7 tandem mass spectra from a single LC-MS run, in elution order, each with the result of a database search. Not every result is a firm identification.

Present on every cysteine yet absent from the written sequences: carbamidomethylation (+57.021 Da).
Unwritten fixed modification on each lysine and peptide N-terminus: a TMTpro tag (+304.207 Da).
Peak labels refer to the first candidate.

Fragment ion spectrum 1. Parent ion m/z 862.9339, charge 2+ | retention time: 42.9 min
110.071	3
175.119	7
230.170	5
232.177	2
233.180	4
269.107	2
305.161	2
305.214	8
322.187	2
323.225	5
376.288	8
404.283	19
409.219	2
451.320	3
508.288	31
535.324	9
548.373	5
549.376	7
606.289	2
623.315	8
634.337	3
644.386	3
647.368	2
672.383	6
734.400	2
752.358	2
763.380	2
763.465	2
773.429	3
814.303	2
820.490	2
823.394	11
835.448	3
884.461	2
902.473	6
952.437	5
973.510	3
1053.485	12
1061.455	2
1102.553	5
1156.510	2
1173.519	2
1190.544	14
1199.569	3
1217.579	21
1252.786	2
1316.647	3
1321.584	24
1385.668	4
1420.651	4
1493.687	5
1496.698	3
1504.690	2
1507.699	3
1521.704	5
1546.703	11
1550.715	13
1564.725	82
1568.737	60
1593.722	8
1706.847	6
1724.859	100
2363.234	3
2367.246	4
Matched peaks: 175.119 [y(1)], 322.187 [y(2)], 409.219 [y(3)], 508.288 [y(4)], 623.315 [y(5)], 752.358 [y(6)], 823.394 [y(7)], 952.437 [y(8)], 1053.485 [y(9)], 1190.544 [y(10)], 1321.584 [y(11)], 404.283 [b(1)], 535.324 [b(2)], 672.383 [b(3)], 773.429 [b(4)], 902.473 [b(5)], 973.510 [b(6)], 1102.553 [b(7)], 1217.579 [b(8)], 1316.647 [b(9)], 305.161 [y(2)-NH3], 606.289 [y(5)-NH3], 1173.519 [y(10)-NH3], 884.461 [b(5)-H2O], 1199.569 [b(8)-H2O], 1385.668 [b(10)-H2O], 376.288 [a(1)], 644.386 [a(3)], 1724.859 [prec], 110.071 [imm H], 305.214 [intact tag]
Sequence: VMHTEAEDVSFR (99%)

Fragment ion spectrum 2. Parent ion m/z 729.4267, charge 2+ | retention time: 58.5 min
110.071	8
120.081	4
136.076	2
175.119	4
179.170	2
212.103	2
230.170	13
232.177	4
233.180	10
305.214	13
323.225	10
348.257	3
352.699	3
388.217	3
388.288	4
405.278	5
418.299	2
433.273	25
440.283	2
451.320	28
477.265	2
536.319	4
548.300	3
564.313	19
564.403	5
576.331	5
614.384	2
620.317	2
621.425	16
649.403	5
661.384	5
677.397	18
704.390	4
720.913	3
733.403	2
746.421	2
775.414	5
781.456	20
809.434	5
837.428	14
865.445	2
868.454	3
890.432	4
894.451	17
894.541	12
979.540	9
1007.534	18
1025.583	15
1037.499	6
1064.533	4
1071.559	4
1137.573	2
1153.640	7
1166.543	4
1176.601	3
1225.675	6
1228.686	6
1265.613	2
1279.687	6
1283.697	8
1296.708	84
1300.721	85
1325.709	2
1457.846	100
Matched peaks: 451.320 [y(1)], 564.403 [y(2)], 621.425 [y(3)], 781.456 [y(4)], 894.541 [y(5)], 1025.583 [y(6)], 433.273 [b(1)], 564.313 [b(2)], 677.397 [b(3)], 837.428 [b(4)], 894.451 [b(5)], 1007.534 [b(6)], 405.278 [a(1)], 536.319 [a(2)], 649.403 [a(3)], 809.434 [a(4)], 979.540 [a(6)], 720.913 [prec-NH3++], 1457.846 [prec], 305.214 [intact tag]
Sequence: QMLCGIK (99%)

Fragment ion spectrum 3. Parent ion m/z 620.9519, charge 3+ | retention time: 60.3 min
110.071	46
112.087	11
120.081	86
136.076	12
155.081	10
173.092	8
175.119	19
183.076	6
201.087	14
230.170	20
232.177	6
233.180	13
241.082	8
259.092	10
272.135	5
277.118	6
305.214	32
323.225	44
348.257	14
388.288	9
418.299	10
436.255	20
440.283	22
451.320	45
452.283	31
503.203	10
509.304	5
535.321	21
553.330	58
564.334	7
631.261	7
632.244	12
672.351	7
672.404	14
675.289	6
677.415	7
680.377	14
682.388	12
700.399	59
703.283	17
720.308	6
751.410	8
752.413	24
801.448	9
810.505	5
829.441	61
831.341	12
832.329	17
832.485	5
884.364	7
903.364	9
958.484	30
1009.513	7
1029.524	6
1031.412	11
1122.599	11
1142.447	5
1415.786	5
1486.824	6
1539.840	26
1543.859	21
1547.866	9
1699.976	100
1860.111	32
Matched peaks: 175.119 [y(1)], 272.135 [y(2)], 503.203 [y(4)], 632.244 [y(5)], 703.283 [y(6)], 832.329 [y(7)], 903.364 [y(8)], 452.283 [b(1)], 553.330 [b(2)], 700.399 [b(3)], 829.441 [b(4)], 958.484 [b(5)], 1029.524 [b(6)], 535.321 [b(2)-H2O], 682.388 [b(3)-H2O], 672.404 [a(3)], 801.448 [a(4)], 112.087 [imm R-NH3], 120.081 [imm F], 305.214 [intact tag]
Sequence: FTFEEAEAECAN(-17.03)R (65%)

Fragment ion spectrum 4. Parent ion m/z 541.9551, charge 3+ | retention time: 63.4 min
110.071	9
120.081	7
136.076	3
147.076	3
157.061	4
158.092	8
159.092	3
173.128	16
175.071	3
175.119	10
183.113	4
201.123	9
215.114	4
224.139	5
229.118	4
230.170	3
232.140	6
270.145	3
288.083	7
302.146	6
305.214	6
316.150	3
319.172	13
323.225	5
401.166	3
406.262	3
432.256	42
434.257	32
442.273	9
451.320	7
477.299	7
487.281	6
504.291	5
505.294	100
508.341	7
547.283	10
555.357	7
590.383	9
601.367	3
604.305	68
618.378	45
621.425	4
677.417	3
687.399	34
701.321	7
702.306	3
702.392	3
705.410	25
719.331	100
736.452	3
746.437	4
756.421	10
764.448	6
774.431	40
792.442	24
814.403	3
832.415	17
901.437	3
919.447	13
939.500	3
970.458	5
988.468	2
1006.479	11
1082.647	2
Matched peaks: 175.119 [y(1)], 232.140 [y(2)], 319.172 [y(3)], 432.256 [y(4)], 547.283 [y(5)], 604.305 [y(6)], 719.331 [y(7)], 832.415 [y(8)], 919.447 [y(9)], 1006.479 [y(10)], 434.257 [b(1)], 505.294 [b(2)], 618.378 [b(3)], 705.410 [b(4)], 792.442 [b(5)], 158.092 [y(1)-NH3], 215.114 [y(2)-NH3], 302.146 [y(3)-NH3], 701.321 [y(7)-H2O], 702.306 [y(7)-NH3], 814.403 [y(8)-H2O], 901.437 [y(9)-H2O], 988.468 [y(10)-H2O], 487.281 [b(2)-H2O], 687.399 [b(4)-H2O], 774.431 [b(5)-H2O], 406.262 [a(1)], 477.299 [a(2)], 590.383 [a(3)], 677.417 [a(4)], 764.448 [a(5)], 147.076 [int. SS-CO], 157.061 [int. SS-H2O], 173.128 [int. LS-CO], 175.071 [int. SS], 183.113 [int. LS-H2O], 201.123 [int. LS], 229.118 [int. LD], 288.083 [int. DGD], 316.150 [int. SLD], 401.166 [int. LDGD], 305.214 [intact tag]
Sequence: EALSSLDGDLSGR (99%)
Protein's organism: Rattus norvegicus

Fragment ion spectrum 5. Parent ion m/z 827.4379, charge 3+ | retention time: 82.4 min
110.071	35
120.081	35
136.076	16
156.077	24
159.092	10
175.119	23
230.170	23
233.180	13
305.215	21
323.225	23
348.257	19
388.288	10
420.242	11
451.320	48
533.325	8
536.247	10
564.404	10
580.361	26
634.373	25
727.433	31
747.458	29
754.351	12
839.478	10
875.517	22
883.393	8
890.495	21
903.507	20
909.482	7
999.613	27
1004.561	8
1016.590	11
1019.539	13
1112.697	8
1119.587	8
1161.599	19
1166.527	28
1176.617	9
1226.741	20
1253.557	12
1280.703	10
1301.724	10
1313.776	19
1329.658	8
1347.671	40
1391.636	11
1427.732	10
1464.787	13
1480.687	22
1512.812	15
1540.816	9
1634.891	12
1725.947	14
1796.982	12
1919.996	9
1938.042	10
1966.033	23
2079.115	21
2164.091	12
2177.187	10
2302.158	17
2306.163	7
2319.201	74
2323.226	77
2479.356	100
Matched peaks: 451.320 [y(1)], 580.361 [y(2)], 727.433 [y(3)], 890.495 [y(4)], 1019.539 [y(5)], 420.242 [b(1)], 533.325 [b(2)], 634.373 [b(3)], 747.458 [b(4)], 875.517 [b(5)], 1004.561 [b(6)], 1119.587 [b(7)], 1176.617 [b(8)], 1347.671 [b(10)], 1329.658 [b(10)-H2O], 120.081 [imm F], 136.076 [imm Y], 305.215 [intact tag]
Sequence: DITIQEN(+0.98)GNGLEYFEK selected as M+1 (90%)
Protein's organism: Rattus norvegicus

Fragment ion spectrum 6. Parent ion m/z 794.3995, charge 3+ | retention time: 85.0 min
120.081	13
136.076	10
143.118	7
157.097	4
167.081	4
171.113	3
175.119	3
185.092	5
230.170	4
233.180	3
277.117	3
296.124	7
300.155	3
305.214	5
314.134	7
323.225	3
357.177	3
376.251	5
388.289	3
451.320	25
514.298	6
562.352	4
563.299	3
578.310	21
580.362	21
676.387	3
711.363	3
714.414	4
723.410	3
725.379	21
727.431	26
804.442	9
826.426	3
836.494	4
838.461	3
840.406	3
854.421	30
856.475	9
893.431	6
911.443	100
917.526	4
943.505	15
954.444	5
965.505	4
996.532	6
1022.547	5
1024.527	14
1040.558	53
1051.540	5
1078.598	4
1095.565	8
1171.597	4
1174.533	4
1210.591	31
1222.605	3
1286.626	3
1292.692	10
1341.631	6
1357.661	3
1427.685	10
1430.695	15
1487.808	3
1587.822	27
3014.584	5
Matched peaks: 451.320 [y(1)], 580.362 [y(2)], 727.431 [y(3)], 856.475 [y(4)], 943.505 [y(5)], 1040.558 [y(6)], 1171.597 [y(7)], 1286.626 [y(8)], 1357.661 [y(9)], 376.251 [b(1)], 578.310 [b(3)], 725.379 [b(4)], 854.421 [b(5)], 911.443 [b(6)], 1024.527 [b(7)], 1095.565 [b(8)], 1210.591 [b(9)], 1341.631 [b(10)], 562.352 [y(2)-H2O], 838.461 [y(4)-H2O], 1022.547 [y(6)-H2O], 893.431 [b(6)-H2O], 826.426 [a(5)], 996.532 [a(7)], 143.118 [int. GI-CO], 157.097 [int. PS-CO], 167.081 [int. PS-H2O], 171.113 [int. GI], 185.092 [int. PS], 277.117 [int. FE], 296.124 [int. PSE-H2O], 300.155 [int. EGI], 314.134 [int. PSE], 357.177 [int. GIAD], 120.081 [imm F], 305.214 [intact tag]
Sequence: ASDFEGIADMPSEFEK (99%)

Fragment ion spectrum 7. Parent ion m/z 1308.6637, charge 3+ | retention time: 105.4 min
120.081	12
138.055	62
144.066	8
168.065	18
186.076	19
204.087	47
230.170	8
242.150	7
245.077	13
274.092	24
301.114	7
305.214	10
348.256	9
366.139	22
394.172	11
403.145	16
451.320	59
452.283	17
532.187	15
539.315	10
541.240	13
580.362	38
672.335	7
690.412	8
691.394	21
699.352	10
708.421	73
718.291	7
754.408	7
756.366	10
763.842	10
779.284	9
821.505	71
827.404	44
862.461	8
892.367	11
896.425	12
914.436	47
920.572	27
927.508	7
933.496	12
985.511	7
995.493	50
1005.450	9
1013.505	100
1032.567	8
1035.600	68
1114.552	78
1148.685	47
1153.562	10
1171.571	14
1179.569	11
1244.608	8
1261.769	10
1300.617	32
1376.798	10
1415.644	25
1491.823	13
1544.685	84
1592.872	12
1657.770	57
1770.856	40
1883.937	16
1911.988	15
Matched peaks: 451.320 [y(1)], 580.362 [y(2)], 708.421 [y(3)], 821.505 [y(4)], 920.572 [y(5)], 1035.600 [y(6)], 1148.685 [y(7)], 1261.769 [y(8)], 1376.798 [y(9)], 1491.823 [y(10)], 1592.872 [y(11)], 1911.988 [y(14)], 452.283 [b(1)], 539.315 [b(2)], 699.352 [b(3)], 756.366 [b(4)], 827.404 [b(5)], 914.436 [b(6)], 1013.505 [b(7)], 1114.552 [b(8)], 1171.571 [b(9)], 1300.617 [b(10)], 1415.644 [b(11)], 1544.685 [b(12)], 1657.770 [b(13)], 1770.856 [b(14)], 1883.937 [b(15)], 690.412 [y(3)-H2O], 691.394 [y(3)-NH3], 896.425 [b(6)-H2O], 995.493 [b(7)-H2O], 1153.562 [b(9)-H2O], 985.511 [a(7)], 242.150 [int. IQ], 245.077 [int. ED], 301.114 [int. QGD], 403.145 [int. TGED], 120.081 [imm F], 305.214 [intact tag]
Sequence: FSCGASVTGEDEIIIQGDFTDDIIDVIQEK selected as M+1 (99%)

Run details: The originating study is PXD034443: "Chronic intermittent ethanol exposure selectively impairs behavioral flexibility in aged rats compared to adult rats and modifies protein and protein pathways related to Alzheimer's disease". The sample material stems from Rattus norvegicus. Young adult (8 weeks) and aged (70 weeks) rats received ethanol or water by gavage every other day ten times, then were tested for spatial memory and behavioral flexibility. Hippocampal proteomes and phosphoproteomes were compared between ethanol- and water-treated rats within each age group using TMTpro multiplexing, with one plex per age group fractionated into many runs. The sample: material: hippocampus; time: aged (70 weeks old at start); tmt mix: ethanol gavage and water gavage rats; fraction: 16. enzyme=trypsin. Acquisition was done on Q Exactive HF.